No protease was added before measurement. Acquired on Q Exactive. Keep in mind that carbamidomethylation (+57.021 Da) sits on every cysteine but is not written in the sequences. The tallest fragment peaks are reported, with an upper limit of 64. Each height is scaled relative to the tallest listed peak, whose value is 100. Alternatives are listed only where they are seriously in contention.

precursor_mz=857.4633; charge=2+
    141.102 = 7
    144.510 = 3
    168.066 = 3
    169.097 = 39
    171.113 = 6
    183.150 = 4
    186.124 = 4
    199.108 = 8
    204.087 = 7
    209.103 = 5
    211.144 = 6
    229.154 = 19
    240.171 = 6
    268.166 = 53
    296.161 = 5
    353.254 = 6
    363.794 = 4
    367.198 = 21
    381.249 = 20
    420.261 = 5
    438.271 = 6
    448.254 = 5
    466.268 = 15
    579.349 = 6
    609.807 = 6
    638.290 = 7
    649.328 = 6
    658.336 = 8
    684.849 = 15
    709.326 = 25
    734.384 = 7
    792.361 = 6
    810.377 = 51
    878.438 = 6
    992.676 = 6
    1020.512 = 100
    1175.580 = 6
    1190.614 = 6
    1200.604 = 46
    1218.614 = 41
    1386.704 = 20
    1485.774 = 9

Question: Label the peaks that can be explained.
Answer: 229.154 (y2 +LP), 638.290 (b6), 709.326 (b7 +A), 810.377 (b8 +T), 1020.512 (b10 +PL), 1218.614 (b12 +PT), 609.807 (b12^2), 658.336 (b13^2 +P), 1386.704 (b14 +A), 1485.774 (b15 +V), 211.144 (y2-H2O), 381.249 (y4-H2O), 579.349 (y6-H2O), 792.361 (b8-H2O), 1200.604 (b12-H2O), 649.328 (b13-H2O^2), 684.849 (b14-H2O^2), 734.384 (b15-H2O^2), 1190.614 (a12), 141.102 (int(PA-CO)), 169.097 (int(PA)), 171.113 (int(AV)), 199.108 (int(TP)), 209.103 (int(HA)), 268.166 (int(PAV)), 296.161 (int(PTP)), 367.198 (int(PTPA)), 466.268 (int(PTPAV))

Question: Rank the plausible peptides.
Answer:
- GDLSQHATPLPTPAVLP	99%

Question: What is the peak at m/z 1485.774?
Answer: Identity of m/z 1485.774: b15 - the first 15 residues (GDLSQHATPLPTPAV), charge 1+.

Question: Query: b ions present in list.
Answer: b6, b7, b8, b10, b12, b13, b14 and b15.

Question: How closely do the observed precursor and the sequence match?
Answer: Referenced to the computed m/z of 857.4621, the error is +1.3 ppm.

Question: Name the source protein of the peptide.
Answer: Target of Myb1 membrane trafficking protein (Tom1, O88746, Mus musculus), residues 189 to 205.